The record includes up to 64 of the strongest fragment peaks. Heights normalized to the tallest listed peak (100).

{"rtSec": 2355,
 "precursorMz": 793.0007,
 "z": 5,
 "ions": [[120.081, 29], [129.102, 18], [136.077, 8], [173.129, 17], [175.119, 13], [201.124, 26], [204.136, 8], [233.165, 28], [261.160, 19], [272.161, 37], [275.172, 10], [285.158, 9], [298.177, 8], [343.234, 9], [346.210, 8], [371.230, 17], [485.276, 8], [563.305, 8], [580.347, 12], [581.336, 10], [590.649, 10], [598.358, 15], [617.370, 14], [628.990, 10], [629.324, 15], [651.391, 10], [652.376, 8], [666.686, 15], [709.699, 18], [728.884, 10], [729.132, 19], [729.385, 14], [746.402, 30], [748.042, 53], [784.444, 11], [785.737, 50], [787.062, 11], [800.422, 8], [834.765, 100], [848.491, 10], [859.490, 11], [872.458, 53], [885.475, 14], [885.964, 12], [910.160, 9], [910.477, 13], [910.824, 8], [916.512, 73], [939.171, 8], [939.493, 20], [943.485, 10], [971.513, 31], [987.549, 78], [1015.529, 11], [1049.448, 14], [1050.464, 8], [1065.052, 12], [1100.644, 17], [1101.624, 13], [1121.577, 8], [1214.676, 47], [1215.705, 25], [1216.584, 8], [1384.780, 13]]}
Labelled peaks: 175.12 (y1 +R), 800.42 (y14^2+), 885.48 (y16^2+ +AV), 590.65 (y16^3+), 628.99 (y17^3+ +D), 666.69 (y18^3+ +I), 709.70 (y19^3+ +E), 1121.58 (y20^2+ +D), 748.04 (y20^3+), 785.74 (y21^3+ +I), 834.77 (y22^3+ +F), 872.46 (y23^3+ +I), 910.16 (y24^3+ +I), 939.17 (y25^3+ +S), 971.51 (y26^3+ +P), 261.16 (b2 +IF), 1049.45 (b9), 233.17 (a2), 298.18 (internal-PSI), 120.08 (imm F), 629.32 (y17^3+ isotope)
Peptide: IFEEAEENSPSIIFIDEIDAVAPKRDEASGEVERR, 90%
PTMs: none | Calculated monoisotopic mass: 3959.9389 Da | Mass error: +7.1 ppm | Explained intensity: 41% | Backbone bonds with an ion: 14 of 34 | Source protein: CDC48 cell division cycle protein family member (MMP0176, Q6M0U2) | Protein positions: 262-296 | Neutral mass: 3959.967 Da
Apparently also in the isolation window: TVAVNLAGIEGTLAAGK/2 at m/z 792.95, with 201.12 (b2), 204.14 (y2), 272.16 (b3), 275.17 (y3), 346.21 (y4), 371.23 (b4), 485.28 (b5), 598.36 (b6), 746.40 (y8), 859.49 (y9), 916.51 (y10), 987.55 (y11), 1100.64 (y12), 1214.68 (y13), 1384.78 (y15)

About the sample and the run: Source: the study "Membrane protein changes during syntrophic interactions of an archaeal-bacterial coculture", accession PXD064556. The study covers Nitratidesulfovibrio vulgaris str. Hildenborough and Methanococcus maripaludis S2. Conditions of this sample: treatment: monoculture; material: whole cells; medium: CCMA medium, anaerobic, 37 °C; time: stationary phase. Digest: trypsin. Tandem mass spectra were obtained on Orbitrap Exploris 480 by means of HCD fragmentation.